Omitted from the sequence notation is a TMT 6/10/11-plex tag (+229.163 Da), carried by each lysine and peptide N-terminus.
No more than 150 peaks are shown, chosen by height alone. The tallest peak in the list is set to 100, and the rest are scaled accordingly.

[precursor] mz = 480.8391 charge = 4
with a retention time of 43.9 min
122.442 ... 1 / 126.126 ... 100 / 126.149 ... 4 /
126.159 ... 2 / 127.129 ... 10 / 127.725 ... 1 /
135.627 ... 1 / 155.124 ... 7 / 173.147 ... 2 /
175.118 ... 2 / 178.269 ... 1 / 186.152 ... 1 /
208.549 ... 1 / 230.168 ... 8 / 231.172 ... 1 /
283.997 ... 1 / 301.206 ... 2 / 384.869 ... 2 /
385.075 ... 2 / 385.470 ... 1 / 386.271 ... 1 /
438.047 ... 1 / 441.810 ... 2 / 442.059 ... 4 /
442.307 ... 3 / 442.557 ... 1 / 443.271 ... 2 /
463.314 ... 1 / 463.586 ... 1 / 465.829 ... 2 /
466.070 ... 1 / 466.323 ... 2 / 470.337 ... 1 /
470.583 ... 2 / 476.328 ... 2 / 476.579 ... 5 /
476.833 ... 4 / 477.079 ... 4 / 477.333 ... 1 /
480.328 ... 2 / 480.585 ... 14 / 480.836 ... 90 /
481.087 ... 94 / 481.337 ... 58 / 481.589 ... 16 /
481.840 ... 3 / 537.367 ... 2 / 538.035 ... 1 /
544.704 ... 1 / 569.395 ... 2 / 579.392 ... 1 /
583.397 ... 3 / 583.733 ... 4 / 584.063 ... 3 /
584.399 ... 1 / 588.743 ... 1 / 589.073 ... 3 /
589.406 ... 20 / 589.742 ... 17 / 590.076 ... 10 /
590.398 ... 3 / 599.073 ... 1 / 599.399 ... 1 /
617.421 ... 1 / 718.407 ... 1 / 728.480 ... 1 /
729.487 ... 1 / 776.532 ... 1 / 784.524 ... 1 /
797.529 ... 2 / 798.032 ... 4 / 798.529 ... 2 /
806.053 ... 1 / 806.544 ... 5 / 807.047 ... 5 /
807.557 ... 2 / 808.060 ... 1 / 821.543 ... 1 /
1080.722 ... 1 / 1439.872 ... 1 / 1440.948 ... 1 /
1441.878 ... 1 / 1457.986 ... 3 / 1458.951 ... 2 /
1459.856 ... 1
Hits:
1) ALKFIKKR (highly likely)
Mods: only the fixed ones
Elemental formula: C80[13C]16H166N18[15N]4O17
Theoretical neutral mass: 1919.3219 Da
Precursor error: +2.8 ppm
Bond coverage: 3 of 7
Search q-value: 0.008
Neutral mass: 1919.327 Da
Assignments: tag reporter 126.126, tag reporter 127.129, y1 175.118, cleaved tag 230.168, cleaved tag 13C 231.172, b1 301.206, b3^2+ 386.271, prec-H2O^4+ 476.328, prec-NH3^4+ 476.579, prec-NH3^4+ 13C 476.833, prec-NH3^4+ 13C2 477.079, prec-NH3^4+ 13C3 477.333, prec^4+ 480.836, prec^4+ 13C 481.087, prec^4+ 13C2 481.337, prec^4+ 13C3 481.589

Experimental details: Organisms in this study: Homo sapiens and Rattus norvegicus. The digest was prepared with Arg-C. Acquired on Orbitrap Fusion Lumos with HCD.